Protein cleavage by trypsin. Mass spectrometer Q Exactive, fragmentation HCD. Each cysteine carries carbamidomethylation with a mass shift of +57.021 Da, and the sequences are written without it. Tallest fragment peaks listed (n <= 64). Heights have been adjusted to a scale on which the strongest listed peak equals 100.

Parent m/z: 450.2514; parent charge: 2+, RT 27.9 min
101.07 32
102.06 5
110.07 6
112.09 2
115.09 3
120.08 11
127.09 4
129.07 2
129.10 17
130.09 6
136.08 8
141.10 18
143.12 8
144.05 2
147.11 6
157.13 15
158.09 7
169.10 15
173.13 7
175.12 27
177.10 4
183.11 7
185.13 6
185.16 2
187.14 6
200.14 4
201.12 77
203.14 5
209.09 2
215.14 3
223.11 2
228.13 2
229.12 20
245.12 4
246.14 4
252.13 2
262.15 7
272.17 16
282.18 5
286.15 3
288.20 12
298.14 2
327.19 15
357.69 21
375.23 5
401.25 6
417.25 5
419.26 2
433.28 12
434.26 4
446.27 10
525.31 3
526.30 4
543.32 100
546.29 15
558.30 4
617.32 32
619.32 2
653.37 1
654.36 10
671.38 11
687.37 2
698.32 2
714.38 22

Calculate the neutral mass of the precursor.
Multiplying (m/z − 1.00728) by 2 gives a neutral mass of 898.488 Da.

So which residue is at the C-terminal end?
Arginine, i.e. R.

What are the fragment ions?
y1 +R (175.12) | y2 +S (262.15) | y3 +L (375.23) | y4 +A (446.27) | y5 +P (543.32) | y6 +Q (671.38) | b2 +DL (229.12) | y1-NH3 (158.09) | y2-NH3 (245.12) | y5-H2O (525.31) | y5-NH3 (526.30) | y6-H2O (653.37) | y6-NH3 (654.36) | y6-H2O^2+ (327.19) | a2 (201.12) | PA-CO internal (141.10) | AL-CO internal (157.13) | PA internal (169.10) | AL internal (185.13) | PAL internal (282.18) | immonium Q (101.07) | immonium R-NH3 (112.09)

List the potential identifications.
* DLQPALSR (99%)

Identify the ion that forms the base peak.
You are looking at y5 at m/z 543.32, which corresponds to the last 5 residues (PALSR), charge 1+.

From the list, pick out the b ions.
b2.

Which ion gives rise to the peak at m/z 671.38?
Peak at m/z 671.38, assigned y6: the last 6 residues (QPALSR), charge 1+.